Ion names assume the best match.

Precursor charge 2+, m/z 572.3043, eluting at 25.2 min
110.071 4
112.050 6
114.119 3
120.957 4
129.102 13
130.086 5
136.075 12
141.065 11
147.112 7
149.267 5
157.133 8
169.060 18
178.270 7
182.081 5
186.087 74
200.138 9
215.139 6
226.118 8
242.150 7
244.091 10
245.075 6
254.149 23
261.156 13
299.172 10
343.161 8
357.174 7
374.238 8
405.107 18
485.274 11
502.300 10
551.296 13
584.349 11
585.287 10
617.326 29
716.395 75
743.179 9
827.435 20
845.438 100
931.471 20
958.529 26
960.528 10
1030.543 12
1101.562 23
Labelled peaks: y1 +K (147.112) | y2 +N (261.156) | y3 +L (374.238) | y4 +Q (502.300) | y5 +D (617.326) | y6 +V (716.395) | y7 +E (845.438) | y8 +I (958.529) | b2 +AN (186.087) | b3 +I (299.172) | y1-H2O (129.102) | y1-NH3 (130.086) | y4-NH3 (485.274) | y7-H2O (827.435) | b2-NH3 (169.060) | internal QL (242.150) | internal DQ (244.091) | internal VDQ (343.161) | internal NIE (357.174)
First choice: ANIEVDQLNK (confidence 0.99)
Intensity explained: 65%
Bonds covered: 8 of 9
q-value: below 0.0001
Residues the ladder does not order: A1-N2

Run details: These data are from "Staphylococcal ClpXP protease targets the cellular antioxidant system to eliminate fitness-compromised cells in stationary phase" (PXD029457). Source species: Staphylococcus aureus. Enzyme: trypsin. Analysis was carried out on Orbitrap Fusion Lumos.